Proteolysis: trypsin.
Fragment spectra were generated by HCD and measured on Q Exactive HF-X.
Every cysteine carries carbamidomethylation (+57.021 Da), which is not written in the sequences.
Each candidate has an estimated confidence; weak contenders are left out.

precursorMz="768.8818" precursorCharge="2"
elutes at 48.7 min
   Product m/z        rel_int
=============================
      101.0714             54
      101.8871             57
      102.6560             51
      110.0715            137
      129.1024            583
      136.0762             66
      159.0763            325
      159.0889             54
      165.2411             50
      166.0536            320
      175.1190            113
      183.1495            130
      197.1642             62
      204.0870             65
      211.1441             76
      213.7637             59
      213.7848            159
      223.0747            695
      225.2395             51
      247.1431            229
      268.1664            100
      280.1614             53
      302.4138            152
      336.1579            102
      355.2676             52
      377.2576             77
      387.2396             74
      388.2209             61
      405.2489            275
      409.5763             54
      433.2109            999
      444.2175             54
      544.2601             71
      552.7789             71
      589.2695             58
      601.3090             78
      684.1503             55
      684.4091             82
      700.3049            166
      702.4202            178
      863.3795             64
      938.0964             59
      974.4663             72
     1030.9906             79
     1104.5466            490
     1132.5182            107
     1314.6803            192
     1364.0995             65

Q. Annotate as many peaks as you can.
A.
m/z 166.05: y1
m/z 223.07: y2
m/z 336.16: y3
m/z 433.21: y4
m/z 1132.52: y10
m/z 405.25: b3
m/z 702.42: b6
m/z 1104.55: b9
m/z 552.78: b9++
m/z 601.31: b10++
m/z 1314.68: b11
m/z 159.08: y2-CH4SO
m/z 387.24: b3-H2O
m/z 388.22: b3-NH3
m/z 684.41: b6-H2O
m/z 544.26: b9-NH3++
m/z 377.26: a3
m/z 183.15: int. PL-CO
m/z 211.14: int. PL
m/z 268.17: int. PLG
m/z 700.30: int. PTVNCQ
m/z 101.07: imm Q
m/z 136.08: imm Y

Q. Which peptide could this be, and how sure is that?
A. KIYPTVNCQPLGM[Oxidation] 99%